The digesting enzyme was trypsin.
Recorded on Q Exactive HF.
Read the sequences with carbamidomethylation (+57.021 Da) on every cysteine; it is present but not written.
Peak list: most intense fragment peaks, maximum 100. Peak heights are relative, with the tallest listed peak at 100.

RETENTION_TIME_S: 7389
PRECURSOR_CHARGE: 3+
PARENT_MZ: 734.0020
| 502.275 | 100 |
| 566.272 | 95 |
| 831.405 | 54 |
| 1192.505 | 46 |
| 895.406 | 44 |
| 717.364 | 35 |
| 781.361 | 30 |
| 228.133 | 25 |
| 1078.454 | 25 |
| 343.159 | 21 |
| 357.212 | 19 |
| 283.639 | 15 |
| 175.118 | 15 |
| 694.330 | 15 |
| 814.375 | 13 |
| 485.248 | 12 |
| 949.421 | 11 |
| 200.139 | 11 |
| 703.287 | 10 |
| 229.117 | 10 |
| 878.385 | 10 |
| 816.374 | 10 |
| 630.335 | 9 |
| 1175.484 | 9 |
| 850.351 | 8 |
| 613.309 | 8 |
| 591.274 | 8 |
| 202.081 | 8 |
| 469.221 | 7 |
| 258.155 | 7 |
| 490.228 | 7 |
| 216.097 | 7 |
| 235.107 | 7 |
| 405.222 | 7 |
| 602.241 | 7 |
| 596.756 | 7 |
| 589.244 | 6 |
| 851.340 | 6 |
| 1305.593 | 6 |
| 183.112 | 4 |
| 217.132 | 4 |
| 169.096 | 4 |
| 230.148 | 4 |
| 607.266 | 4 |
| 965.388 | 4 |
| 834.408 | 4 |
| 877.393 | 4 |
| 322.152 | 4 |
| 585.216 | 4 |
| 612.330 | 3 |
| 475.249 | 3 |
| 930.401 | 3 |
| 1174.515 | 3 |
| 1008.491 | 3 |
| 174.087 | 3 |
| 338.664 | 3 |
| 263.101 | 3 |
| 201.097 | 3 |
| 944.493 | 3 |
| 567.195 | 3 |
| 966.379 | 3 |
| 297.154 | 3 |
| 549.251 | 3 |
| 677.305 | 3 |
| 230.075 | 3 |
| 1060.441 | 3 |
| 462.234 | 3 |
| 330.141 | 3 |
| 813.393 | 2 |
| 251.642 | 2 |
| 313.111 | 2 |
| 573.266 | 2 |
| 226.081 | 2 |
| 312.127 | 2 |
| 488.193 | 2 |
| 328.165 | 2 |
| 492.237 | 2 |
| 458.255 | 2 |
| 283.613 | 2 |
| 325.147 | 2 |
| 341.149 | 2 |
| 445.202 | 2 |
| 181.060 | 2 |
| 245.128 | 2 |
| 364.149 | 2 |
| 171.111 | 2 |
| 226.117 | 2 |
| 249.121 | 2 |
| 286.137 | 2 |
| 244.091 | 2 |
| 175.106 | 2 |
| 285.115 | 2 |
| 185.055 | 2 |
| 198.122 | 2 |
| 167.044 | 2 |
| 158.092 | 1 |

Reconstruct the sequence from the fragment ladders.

Precursor m/z = 734.0020, charge = 3+, neutral mass = 2198.984 Da.

y series, read from the C-terminus, starting from water plus a proton (19.018):
y1 175.118: +156.100 = R
y2 322.152: +147.034 = M(+15.99)
y3 469.221: +147.069 = F
y4 566.272: +97.051 = P
y5 694.330: +128.058 = Q
y6 781.361: +87.031 = S
y7 895.406: +114.045 = N
y8 1008.491: +113.085 = L/I
End of the y ladder to MH+: 1191.50 = residues not identified by this step

Series: b; read from: N-terminus; start: a proton (1.007):
b 228.133: +227.126 = tentatively A + R, or L/I + N, or Q + V, order unknown
b 343.159: +115.026 = D
b 490.228: +147.069 = F
b 591.274: +101.046 = T
b 949.421: +358.147 = residues not identified by this step
b 1078.454: +129.033 = E
b 1192.505: +114.051 = N
b 1305.593: +113.088 = L/I

The steps fix <227.126>DFT<358.147>ENLNSQPFM[Oxidation]R, where a mass stands for residues that they leave open. Mass does not tell L from I, so L stands for either.

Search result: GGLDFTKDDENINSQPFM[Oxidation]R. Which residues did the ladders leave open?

GGL accounts for the 227.126 gap (calc. 227.127).
KDD accounts for the 358.147 gap (calc. 358.149).
The whole peptide comes to 2198.990 Da, against 2198.984 measured.

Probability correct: 99%
Peak annotations: y1-NH3 = 158.092, GL internal = 171.111, NS-CO internal = 174.087, y1 = 175.118, QP-CO internal = 198.122, a3 = 200.139, NS internal = 202.081, SQ internal = 216.097, PF-CO internal = 217.132, EN-H2O internal = 226.081, QP internal = 226.117, b3 = 228.133, LD internal = 229.117, TK internal = 230.148, DF-CO internal = 235.107, EN internal = 244.091, PF internal = 245.128, FT internal = 249.121, y4-CH4SO^2 = 251.642, y2-CH4SO = 258.155, DF internal = 263.101, y4^2 = 283.639, GLD internal = 286.137, NSQ-H2O internal = 312.127, y2 = 322.152, b4-H2O = 325.147, NSQ internal = 330.141, b4 = 343.159, DFT internal = 364.149, y3-CH4SO = 405.222, a5 = 462.234, y3 = 469.221, KDDE internal = 488.193, b5 = 490.228, y4-CH4SO = 502.275, y4-NH3 = 549.251, y4 = 566.272, b6-H2O = 573.266, b6 = 591.274, b11^2 = 596.756, y5-CH4SO = 630.335, y5-NH3 = 677.305, y5 = 694.330, y6-CH4SO = 717.364, y6 = 781.361, y7-CH4SO = 831.405, y7-H2O = 877.393, y7-NH3 = 878.385, y7 = 895.406, y8-CH4SO = 944.493, b9 = 949.421, y8 = 1008.491, b10 = 1078.454, b11-NH3 = 1175.484, b11 = 1192.505, b12 = 1305.593